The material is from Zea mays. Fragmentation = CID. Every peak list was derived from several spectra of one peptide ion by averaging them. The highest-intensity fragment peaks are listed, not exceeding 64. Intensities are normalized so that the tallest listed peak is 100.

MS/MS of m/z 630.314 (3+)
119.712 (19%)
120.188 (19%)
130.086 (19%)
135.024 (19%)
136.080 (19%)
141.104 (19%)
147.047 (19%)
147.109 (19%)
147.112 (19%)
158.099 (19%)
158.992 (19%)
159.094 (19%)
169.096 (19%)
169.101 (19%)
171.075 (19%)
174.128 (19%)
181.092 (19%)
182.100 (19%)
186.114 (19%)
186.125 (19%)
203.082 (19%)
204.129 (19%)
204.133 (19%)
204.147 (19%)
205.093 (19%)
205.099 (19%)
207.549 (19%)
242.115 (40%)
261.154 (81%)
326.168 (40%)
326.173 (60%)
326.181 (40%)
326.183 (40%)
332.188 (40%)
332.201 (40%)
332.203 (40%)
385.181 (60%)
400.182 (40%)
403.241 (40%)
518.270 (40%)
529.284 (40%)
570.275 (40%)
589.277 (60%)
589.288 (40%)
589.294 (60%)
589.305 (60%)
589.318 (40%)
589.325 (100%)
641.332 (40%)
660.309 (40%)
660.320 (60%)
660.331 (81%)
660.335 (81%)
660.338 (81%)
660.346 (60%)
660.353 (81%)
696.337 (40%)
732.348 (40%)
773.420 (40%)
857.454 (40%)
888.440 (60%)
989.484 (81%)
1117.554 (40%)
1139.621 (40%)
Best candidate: ASTPLDFPATDLAADAAGGK (99%)
Theoretical neutral mass: 1887.9214 Da; Matched intensity: 29%; Order not shown by the fragments: A1-F7, P8-A9, A14-A16
Explained peaks: 130.086 -> y1-NH3; 147.112 -> y1; 186.125 -> y2-H2O; 204.133 -> y2; 242.115 -> b3-H2O; 261.154 -> y3; 326.168 -> internal-PLD; 332.188 -> y4; 570.275 -> y13-H2O(2+); 589.294 -> y7; 641.332 -> internal-PLDFPA; 660.331 -> y8; 732.348 -> b7; 773.420 -> y9; 888.440 -> y10; 989.484 -> y11